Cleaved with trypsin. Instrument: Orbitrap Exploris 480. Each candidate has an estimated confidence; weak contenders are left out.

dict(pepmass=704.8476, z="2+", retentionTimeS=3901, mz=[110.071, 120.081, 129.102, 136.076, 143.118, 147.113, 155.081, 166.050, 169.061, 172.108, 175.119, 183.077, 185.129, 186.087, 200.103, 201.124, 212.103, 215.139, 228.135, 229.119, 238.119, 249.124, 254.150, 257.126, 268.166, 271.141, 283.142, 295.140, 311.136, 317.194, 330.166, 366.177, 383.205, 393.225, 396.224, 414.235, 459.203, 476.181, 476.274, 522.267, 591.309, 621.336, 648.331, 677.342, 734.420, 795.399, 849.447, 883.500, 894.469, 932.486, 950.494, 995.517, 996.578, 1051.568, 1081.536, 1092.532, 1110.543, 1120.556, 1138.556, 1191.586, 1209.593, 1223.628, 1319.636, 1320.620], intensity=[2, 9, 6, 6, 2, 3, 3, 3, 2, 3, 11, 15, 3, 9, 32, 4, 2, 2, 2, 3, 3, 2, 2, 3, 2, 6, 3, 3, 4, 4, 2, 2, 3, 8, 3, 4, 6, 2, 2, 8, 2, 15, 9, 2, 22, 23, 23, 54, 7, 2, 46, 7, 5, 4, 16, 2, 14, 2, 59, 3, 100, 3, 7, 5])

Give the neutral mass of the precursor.
The value is 1407.681 Da, the product of (m/z − 1.00728) and 2.

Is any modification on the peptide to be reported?
No modification to report.

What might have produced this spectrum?
AQAGMTDIVEAFR
Posterior probability: 0.99
Not ruled out: none found

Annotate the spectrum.
F immonium (120.081), a2 (172.108), y1 (175.119), b2-NH3 (183.077), b2 (200.103), internal DI-CO (201.124), internal DI (229.119), internal QAG (257.126), b3 (271.141), b4-NH3 (311.136), internal TDI (330.166), y3 (393.225), b5 (459.203), y4 (522.267), y5 (621.336), y6 (734.420), y7 (849.447), y8-H2O (932.486), y8 (950.494), y9 (1081.536), y10-H2O (1120.556), y10 (1138.556), y11-H2O (1191.586), y11 (1209.593), y12-H2O (1319.636), y12-NH3 (1320.620)

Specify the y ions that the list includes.
y1, y3, y4, y5, y6, y7, y8, y9, y10 and y11.